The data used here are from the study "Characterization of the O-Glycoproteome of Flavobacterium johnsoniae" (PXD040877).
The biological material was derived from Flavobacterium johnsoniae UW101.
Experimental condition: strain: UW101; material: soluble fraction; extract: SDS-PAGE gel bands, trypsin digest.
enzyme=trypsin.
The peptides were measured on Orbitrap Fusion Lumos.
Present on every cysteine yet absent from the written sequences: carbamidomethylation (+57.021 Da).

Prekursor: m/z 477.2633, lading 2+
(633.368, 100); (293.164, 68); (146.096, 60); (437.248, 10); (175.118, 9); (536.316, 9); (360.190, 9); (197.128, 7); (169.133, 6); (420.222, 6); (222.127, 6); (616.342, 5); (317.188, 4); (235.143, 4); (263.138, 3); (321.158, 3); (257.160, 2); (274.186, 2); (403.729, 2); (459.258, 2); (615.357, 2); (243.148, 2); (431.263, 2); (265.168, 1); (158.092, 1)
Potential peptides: {"(+26.02)-FFPVYVR": "70%"}
Neutral mass: 952.512 Da
Interpreted peaks: {"633.368": "y5", "293.164": "a2", "146.096": "a1", "437.248": "y3", "175.118": "y1", "536.316": "y4", "360.190": "internal-PVY", "197.128": "internal-PV", "169.133": "internal-PV-CO", "420.222": "y3-NH3", "616.342": "y5-NH3", "317.188": "y5^2+", "235.143": "internal-VY-CO", "263.138": "internal-VY", "321.158": "b2", "257.160": "y2-NH3", "274.186": "y2", "459.258": "internal-PVYV", "158.092": "y1-NH3"}